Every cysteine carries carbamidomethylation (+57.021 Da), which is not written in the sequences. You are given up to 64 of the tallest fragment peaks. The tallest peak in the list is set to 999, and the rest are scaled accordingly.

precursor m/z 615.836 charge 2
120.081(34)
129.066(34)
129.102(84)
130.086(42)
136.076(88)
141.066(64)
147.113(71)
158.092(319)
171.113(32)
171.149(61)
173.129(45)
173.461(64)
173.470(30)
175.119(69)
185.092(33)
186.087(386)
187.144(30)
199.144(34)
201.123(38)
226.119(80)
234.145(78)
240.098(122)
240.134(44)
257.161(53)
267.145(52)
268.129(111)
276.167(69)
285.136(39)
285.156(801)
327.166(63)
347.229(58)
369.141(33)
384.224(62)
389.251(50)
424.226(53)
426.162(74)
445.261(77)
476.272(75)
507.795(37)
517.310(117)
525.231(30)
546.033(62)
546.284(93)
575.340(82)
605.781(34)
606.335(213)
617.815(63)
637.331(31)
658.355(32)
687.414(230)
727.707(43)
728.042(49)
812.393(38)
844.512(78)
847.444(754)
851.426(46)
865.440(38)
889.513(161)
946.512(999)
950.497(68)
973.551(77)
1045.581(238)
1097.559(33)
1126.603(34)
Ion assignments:
175.119 → y1 +R
276.167 → y2 +T
389.251 → y3 +L
517.310 → y4 +Q
687.414 → y6 +AV
847.444 → y7 +C
424.226 → y7^2
946.512 → y8 +V
1045.581 → y9 +V
186.087 → b2 +NA
285.156 → b3 +V
384.224 → b4 +V
267.145 → b3-18
268.129 → b3-17
158.092 → a2
257.161 → a3
171.113 → int AV
171.149 → int VV-28
199.144 → int VV
First choice: NAVVCAVQLTR
How sure: almost certain
Calculated monoisotopic mass: 1229.6550 Da
Bond coverage: 8 of 10
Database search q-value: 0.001
Observed mass: 1229.657 Da
Order not fixed by the main ion series: N1-A2, A6-V7
Probably co-isolated: QQEGVIVELSK/2 at m/z 615.34, with y1 147.113, y2 234.145, y3 347.229, y4 476.272, y5 575.340, y8 844.512, y9 973.551

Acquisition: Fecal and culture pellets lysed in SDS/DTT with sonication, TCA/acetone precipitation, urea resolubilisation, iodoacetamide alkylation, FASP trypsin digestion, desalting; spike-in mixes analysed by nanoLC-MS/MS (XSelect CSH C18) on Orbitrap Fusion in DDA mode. Experimental condition: organism: mouse gut microbiome with Escherichia coli spike-in; material: feces peptides spiked with E. coli peptides; treatment: 13C-labeled E. coli peptide spike-in; dose: 2 atom% 13C. Digestion of the proteins employed trypsin. Recorded with HCD fragmentation (instrument: Orbitrap Fusion).